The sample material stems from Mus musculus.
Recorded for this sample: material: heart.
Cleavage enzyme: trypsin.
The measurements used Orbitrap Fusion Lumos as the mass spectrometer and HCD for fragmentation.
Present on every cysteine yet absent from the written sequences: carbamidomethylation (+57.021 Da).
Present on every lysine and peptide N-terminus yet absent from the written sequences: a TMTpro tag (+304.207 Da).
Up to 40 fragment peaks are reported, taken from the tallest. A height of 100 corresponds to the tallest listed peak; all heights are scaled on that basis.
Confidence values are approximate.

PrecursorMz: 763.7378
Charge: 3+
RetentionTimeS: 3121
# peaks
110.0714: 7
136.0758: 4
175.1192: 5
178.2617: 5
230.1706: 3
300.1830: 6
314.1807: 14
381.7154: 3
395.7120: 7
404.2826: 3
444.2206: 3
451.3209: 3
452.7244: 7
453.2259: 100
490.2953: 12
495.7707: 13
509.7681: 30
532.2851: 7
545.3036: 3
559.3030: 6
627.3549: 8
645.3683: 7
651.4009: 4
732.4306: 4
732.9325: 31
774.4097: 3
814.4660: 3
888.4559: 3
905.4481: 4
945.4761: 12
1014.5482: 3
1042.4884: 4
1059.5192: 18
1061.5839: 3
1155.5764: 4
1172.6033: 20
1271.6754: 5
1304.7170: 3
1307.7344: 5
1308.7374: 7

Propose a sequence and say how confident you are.
GQHYDLVLNGNEIGGGSVR
Match probability: 99%
Next best: none close

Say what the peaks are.
110.07 is imm H; 136.08 is imm Y; 175.12 is y1; 314.18 is b3²⁺; 395.71 is b4²⁺; 444.22 is b5-H2O²⁺; 453.23 is b5²⁺; 490.30 is b2; 509.77 is b6²⁺; 532.29 is y6; 559.30 is b7²⁺; 627.35 is b3; 645.37 is y7; 774.41 is y8; 888.46 is y9; 905.45 is b5; 945.48 is y10; 1042.49 is y11-NH3; 1059.52 is y11; 1155.58 is y12-NH3; 1172.60 is y12; 1271.68 is y13